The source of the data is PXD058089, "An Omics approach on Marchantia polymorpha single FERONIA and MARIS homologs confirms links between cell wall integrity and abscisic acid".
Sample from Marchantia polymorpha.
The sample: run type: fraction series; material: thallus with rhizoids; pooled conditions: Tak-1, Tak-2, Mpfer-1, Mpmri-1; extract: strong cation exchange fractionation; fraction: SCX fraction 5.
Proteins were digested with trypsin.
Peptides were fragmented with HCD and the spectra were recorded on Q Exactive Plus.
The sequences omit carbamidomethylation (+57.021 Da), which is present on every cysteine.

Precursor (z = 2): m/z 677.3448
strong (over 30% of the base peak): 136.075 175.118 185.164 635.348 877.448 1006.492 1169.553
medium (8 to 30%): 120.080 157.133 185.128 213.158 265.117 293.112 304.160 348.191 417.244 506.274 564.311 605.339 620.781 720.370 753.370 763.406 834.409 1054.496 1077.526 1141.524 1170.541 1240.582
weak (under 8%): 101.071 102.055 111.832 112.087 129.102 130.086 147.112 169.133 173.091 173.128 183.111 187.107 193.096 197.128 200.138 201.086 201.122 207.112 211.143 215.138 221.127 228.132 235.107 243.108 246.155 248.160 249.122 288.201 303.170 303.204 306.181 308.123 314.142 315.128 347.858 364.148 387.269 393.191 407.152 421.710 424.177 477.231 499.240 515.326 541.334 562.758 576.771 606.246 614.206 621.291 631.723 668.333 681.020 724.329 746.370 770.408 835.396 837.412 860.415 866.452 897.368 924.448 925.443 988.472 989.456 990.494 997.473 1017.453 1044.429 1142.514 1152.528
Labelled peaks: 175.118 is y1; 304.160 is y2; 417.244 is y3; 564.311 is y4; 635.348 is y5; 763.406 is y6; 877.448 is y7; 1006.492 is y8; 1169.553 is y9; 1240.582 is y10; 185.128 is b2; 348.191 is b3; 477.231 is b4; 860.415 is y7-NH3; 988.472 is y8-H2O; 989.456 is y8-NH3; 1152.528 is y9-NH3; 576.771 is y9-NH3++; 157.133 is a2; 668.333 is p-H2O++; 207.112 is internal AY-CO; 235.107 is internal AY; 243.108 is internal NQ; 265.117 is internal YE-CO; 293.112 is internal YE; 314.142 is internal NQA; 364.148 is internal AYE; 407.152 is internal YEN; 101.071 is Imm-Q; 102.055 is Imm-E; 112.087 is Imm-R-NH3; 120.080 is Imm-F; 136.075 is Imm-Y
Candidate: LAYENQAFIER
Probability: 99%
Modifications: none | Chemical formula: C61H92N16O19 | Calculated monoisotopic mass: 1352.6725 Da | Matched intensity: 59% | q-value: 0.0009 | Neutral mass: 1352.675 Da | Order not fixed by the main ion series: none